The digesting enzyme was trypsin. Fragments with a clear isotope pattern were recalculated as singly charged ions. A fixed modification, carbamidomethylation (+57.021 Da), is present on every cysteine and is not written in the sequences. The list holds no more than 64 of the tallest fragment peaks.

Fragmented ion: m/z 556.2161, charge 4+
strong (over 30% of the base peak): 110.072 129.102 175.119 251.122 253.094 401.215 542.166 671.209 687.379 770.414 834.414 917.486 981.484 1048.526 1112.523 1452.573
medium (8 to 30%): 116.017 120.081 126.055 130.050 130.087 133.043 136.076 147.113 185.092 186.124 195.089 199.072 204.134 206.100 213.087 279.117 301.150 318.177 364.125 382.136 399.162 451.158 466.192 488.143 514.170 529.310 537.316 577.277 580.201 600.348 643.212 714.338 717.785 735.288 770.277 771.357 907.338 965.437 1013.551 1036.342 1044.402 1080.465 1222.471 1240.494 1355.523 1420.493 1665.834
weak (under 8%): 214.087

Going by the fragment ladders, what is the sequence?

Precursor m/z 556.2161, charge 4+, neutral mass 2220.835 Da.

Starting from water plus a proton (19.018), the y series reads from the C-terminus:
y1 147.113: +128.095 = K
y2 204.134: +57.021 = G
y3 318.177: +114.043 = N
y5 577.277: +259.100 = tentatively C(+57.02) + V, or M + Q, order unknown
y6 714.338: +137.061 = H
y7 771.357: +57.019 = G
y9 965.437: +194.080 = tentatively G + H, order unknown
y10 1080.465: +115.028 = possibly D
y11 1240.494: +160.029 = C(+57.02)
y12 1355.523: +115.029 = D
y13 1452.573: +97.050 = P
Gap between the last y ion and the whole peptide (MH+): 769.27 = an unresolved gap

b-ion ladder, read starting at the N-terminus, from a single proton (1.007):
b2 253.094: +252.087 = tentatively D + H, order unknown
b3 382.136: +129.042 = E
b4 542.166: +160.030 = C(+57.02)
b5 671.209: +129.043 = E
b6 770.277: +99.068 = V

Result: [252.087 Da]ECEVPDC[115.028 Da][194.080 Da]GH[259.100 Da]NGK, incomplete where a mass is shown.

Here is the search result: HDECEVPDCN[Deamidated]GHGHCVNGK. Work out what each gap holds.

252.087 = HD (calculated 252.086)
115.028 = N[Deamidated] (calculated 115.027)
194.080 = GH (calculated 194.080)
259.100 = C[Carbamidomethyl]V (calculated 259.099)
Total: 2220.837 Da calculated, 2220.835 Da from the precursor.

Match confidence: almost certain
Identified fragments: immonium H 110.072 | y1-H2O 129.102 | y1-NH3 130.087 | immonium C(cam) 133.043 | y1 147.113 | y2-H2O 186.124 | y2 204.134 | b2 253.094 | y3-NH3 301.150 | y3 318.177 | b3-H2O 364.125 | b3 382.136 | PDCN[Deamidated] internal 488.143 | a4 514.170 | b4 542.166 | y5 577.277 | a5 643.212 | b5 671.209 | y6 714.338 | y13-H2O^2 717.785 | b6 770.277 | y7 771.357 | y9 965.437 | y10 1080.465 | y11 1240.494 | y12 1355.523 | y13 1452.573